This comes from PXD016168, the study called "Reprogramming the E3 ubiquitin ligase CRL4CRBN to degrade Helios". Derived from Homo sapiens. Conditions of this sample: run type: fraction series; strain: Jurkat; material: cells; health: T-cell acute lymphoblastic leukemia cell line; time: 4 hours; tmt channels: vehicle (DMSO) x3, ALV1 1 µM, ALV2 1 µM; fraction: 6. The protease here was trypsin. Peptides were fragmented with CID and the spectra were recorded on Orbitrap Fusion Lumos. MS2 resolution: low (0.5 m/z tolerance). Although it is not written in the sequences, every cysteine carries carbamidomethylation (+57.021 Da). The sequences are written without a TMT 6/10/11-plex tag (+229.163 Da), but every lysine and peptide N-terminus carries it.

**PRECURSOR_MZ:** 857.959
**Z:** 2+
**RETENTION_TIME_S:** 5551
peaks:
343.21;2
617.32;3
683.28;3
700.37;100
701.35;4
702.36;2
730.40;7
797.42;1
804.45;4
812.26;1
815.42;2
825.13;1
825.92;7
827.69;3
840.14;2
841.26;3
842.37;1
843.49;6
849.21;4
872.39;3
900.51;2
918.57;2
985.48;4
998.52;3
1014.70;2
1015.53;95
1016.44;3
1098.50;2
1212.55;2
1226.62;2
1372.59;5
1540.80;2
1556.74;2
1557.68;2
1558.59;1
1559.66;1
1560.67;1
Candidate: ICNLLGDPNSQVR
Confidence in the match: secure, 99%
Mods: only the fixed ones
Elemental formula: C69[13C]4H124N21[15N]O23S
Bond coverage: 8 of 12
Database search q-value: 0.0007
Neutral mass: 1713.903 Da
Stretches of unproven order: C2-N3, P8-N9, S10-V12
Matched peaks:
343.21 b1+
617.32 b3+
683.28 y6-NH3+
700.37 y6+
701.35 y6+ isotope
730.40 b4+
797.42 y7-H2O+
843.49 b5+
872.39 y8+
900.51 b6+
985.48 y9+
998.52 b7-NH3+
1015.53 b7+
1016.44 b7+ isotope
1098.50 y10+
1226.62 b9+
1372.59 y12+
1540.80 b12+